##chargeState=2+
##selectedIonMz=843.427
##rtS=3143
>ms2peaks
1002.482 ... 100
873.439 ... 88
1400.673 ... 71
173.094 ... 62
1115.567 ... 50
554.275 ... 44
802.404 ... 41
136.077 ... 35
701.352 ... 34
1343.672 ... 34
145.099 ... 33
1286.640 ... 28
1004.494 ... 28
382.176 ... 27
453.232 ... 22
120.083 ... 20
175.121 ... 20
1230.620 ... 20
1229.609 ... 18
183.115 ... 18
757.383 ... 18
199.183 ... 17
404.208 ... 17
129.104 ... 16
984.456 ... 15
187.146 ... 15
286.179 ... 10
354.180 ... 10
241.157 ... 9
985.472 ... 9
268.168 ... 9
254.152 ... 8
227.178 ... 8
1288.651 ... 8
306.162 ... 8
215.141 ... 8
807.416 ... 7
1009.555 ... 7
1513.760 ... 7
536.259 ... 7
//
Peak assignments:
- y1 +R, 175.121
- y2 +M, 306.162
- y3 +F, 453.232
- y4 +T, 554.275
- y5 +F, 701.352
- y6 +T, 802.404
- y7 +A, 873.439
- y8 +E, 1002.482
- y9 +L, 1115.567
- y10 +N, 1229.609
- y11 +G, 1286.640
- y13 +GG, 1400.673
- y14 +L, 1513.760
- y14 2+, 757.383
- b2 +TA, 173.094
- b3 +L, 286.179
- b3-H2O, 268.168
- a2, 145.099
- immonium F, 120.083
- y10 isotope, 1230.620
First choice: TALGGGNLEATFTFMR [secure, 99%]
Modified residues: none | Calculated mass: 1684.8243 Da | Measured neutral mass: 1684.839 Da

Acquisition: Material from Homo sapiens was analysed. Fragmented using HCD.